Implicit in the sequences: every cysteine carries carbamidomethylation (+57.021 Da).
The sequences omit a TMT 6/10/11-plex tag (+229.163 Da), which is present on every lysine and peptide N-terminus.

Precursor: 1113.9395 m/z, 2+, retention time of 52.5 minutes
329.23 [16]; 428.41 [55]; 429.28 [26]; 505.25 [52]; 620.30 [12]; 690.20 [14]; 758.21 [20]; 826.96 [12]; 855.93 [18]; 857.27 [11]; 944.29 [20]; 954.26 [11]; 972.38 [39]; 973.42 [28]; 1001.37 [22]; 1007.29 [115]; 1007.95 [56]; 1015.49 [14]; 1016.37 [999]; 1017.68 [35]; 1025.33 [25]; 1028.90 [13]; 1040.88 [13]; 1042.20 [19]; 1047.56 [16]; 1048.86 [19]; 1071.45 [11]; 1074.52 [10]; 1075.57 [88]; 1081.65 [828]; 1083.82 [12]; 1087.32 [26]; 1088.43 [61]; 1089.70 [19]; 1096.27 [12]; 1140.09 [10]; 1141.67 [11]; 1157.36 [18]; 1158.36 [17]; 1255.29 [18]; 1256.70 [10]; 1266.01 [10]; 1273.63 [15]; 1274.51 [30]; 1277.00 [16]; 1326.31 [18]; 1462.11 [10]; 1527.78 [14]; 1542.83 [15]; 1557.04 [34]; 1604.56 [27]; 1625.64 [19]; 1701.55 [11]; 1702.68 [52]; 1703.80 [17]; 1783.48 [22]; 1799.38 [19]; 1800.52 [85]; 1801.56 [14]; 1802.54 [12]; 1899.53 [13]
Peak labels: 505.25 y4 | 1702.68 y14 | 428.41 b2 | 972.38 b7 | 1087.32 b8 | 1042.20 y9-H3PO4 | 1157.36 y10-H3PO4 | 1604.56 y14-H3PO4 | 1701.55 y15-H3PO4 | 1800.52 y16-H3PO4 | 944.29 a7 | 973.42 b7+i | 1703.80 y14+i | 1801.56 y16-H3PO4+i
Ranked matches:
1) VVPGQFDDADS(+79.97)S(+79.97)DSENR [fair]
2) VVPGQFDDADS(+79.97)SDS(+79.97)ENR [speculative]
3) VVPGQFDDADSS(+79.97)DS(+79.97)ENR [speculative]
Same sequence; the site is what is uncertain.
Source protein: Serine/threonine-protein kinase RIO1 (RIOK1, Q9BRS2)
Residues: 11-27
Taxon: Homo sapiens

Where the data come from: Sample: Homo sapiens. Conditions of this sample: strain: HEK293T; material: cells; extract: phosphopeptide enrichment (Fe-NTA); fraction: 2. The peptides come from proteins digested with trypsin. Spectra were recorded on Orbitrap Fusion Lumos using CID fragmentation. Fragment masses are of low resolution, good to about 0.5 m/z.